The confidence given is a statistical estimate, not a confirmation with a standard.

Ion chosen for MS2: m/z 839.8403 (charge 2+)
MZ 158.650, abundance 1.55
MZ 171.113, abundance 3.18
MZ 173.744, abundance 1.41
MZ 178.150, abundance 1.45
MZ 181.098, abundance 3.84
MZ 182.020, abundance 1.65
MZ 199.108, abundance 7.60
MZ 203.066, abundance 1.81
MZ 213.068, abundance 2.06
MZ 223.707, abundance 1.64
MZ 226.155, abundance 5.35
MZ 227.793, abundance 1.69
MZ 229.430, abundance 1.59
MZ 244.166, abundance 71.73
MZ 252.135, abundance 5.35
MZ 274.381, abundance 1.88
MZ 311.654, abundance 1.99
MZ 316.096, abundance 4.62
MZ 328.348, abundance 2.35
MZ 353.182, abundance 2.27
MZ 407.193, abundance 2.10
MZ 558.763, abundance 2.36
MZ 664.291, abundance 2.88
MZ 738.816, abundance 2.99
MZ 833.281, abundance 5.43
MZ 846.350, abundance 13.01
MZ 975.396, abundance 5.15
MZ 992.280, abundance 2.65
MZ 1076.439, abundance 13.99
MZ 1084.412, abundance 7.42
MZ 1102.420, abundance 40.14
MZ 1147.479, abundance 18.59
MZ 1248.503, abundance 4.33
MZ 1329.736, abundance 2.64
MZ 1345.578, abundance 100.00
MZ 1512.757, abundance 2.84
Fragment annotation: y2+ +PK at 244.17 | y8+ at 846.35 | y9+ +E at 975.40 | y10+ +T at 1076.44 | y11+ +A at 1147.48 | y13+ +PT at 1345.58 | y14++ +M at 738.82 | b2+ +DS at 203.07 | y2-H2O+ at 226.16 | y13-H2O++ at 664.29 | b3-H2O+ at 316.10 | internal-PT-CO at 171.11 | internal-PT-H2O at 181.10 | internal-PT at 199.11
Ranking:
1. DSMPTATEGDDEADPK (99%)
PTMs: none | Molecular formula: C66H103N17O32S | Error: -0.9 ppm | Intensity explained: 72% | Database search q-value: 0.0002 | Source protein: Selenocysteine-specific elongation factor (Eefsec, Q9JHW4) | Position in protein: 369-384 | Taxon: Mus musculus | Residues whose order the peaks leave open: D1-S2, P4-T5, G9-D14, P15-K16

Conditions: organism=Mus musculus. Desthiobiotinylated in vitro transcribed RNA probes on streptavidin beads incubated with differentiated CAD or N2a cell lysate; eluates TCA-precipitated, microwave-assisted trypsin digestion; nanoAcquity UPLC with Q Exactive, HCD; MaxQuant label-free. Experimental condition: material: RNA pull-down eluate from differentiated neuronal cell lysate; extract: desthiobiotinylated RNA affinity purification. The proteins underwent trypsin digestion. The instrument was Q Exactive HF. The software merged each recognised isotope cluster into one peak at charge 1.